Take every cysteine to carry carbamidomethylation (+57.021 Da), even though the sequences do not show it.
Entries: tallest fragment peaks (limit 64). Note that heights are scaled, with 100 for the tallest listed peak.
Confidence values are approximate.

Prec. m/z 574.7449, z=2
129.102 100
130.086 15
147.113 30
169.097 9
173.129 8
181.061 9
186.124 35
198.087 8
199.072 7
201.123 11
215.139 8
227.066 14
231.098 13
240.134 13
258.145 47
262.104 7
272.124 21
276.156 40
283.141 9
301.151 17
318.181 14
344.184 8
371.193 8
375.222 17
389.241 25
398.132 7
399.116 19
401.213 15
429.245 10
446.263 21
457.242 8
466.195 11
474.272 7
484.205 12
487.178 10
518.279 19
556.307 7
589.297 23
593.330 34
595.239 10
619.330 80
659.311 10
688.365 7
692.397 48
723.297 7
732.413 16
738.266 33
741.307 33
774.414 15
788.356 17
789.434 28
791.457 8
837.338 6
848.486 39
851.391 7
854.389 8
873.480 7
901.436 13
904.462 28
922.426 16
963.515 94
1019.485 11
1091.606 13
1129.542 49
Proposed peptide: [-17.0265]-QVTVNCCER [0.90]
Mass error: +0.2 ppm
Matched intensity: 3%
Cleavages seen: 2 of 8
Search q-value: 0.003
Source protein: Uncharacterized protein (g.15284, A0A1B6EJI5)
Order not shown by the fragments: Q1-T3, N5-R9
Peak assignments:
| m/z | ion |
|---|---|
| 738.266 | y5 |
| 837.338 | y6 |
Another precursor seems to contribute: GKDGVVFAVEK, 2+, precursor 574.82. Ions: y1 147.113, b2 186.124, y2 276.156, b3 301.151, y3 375.222, y4 446.263, b5 457.242, b6 556.307, y5 593.330, y6 692.397, b8 774.414, y8 848.486, b9 873.480, y9 963.515, y10 1091.606

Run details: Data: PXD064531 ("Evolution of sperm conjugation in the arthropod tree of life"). Conditions of this sample: organism: Cuerna striata; material: spermatostyles (pooled from several males); extract: SDS-PAGE gel slice, in-gel tryptic digest; fraction: gel slice 4. The proteins had been digested by trypsin. Measured on Orbitrap Fusion Lumos.